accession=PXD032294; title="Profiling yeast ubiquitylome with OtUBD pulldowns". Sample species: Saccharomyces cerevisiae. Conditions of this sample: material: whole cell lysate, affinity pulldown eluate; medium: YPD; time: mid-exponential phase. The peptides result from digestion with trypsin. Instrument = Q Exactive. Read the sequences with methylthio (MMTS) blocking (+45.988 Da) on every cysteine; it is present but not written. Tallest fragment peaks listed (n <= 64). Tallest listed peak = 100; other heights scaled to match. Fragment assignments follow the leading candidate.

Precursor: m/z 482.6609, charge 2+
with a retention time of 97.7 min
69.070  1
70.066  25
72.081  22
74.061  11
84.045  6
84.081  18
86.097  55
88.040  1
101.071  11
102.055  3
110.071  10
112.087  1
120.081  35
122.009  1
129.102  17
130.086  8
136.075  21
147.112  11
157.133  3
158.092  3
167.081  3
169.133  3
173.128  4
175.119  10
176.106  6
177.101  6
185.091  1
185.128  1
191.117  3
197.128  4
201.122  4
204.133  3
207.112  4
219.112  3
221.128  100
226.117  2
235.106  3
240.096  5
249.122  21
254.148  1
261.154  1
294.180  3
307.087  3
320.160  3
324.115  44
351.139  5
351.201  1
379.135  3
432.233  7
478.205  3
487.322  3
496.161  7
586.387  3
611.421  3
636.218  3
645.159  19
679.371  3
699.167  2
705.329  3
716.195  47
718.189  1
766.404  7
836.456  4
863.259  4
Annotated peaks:
- 221.128: a2+
- 716.195: y6+
- 324.115: y2+
- 120.081: imm F
- 249.122: b2+
- 645.159: y5+
- 74.061: a1+
- 175.119: y1+
- 496.161: y4+
- 863.259: y7+
- 191.117: int. FA-CO
- 219.112: int. FA
- 320.160: b3+
- 158.092: y1-NH3+
- 307.087: y2-NH3+
- 699.167: y6-NH3+
- 88.040: imm D
- 112.087: imm R-NH3
Ranked matches:
1. TFACGDCR, 99%
PTMs: only the fixed ones; Formula: C36H57N11O12S4; Monoisotopic mass: 963.3071 Da; Precursor mass error: +0.2 ppm; Share of listed intensity explained: 50%; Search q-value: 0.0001; From protein: Glutamate synthase [NADH] (GLT1, Q12680); Position in protein: 2086-2093; Observed mass: 963.307 Da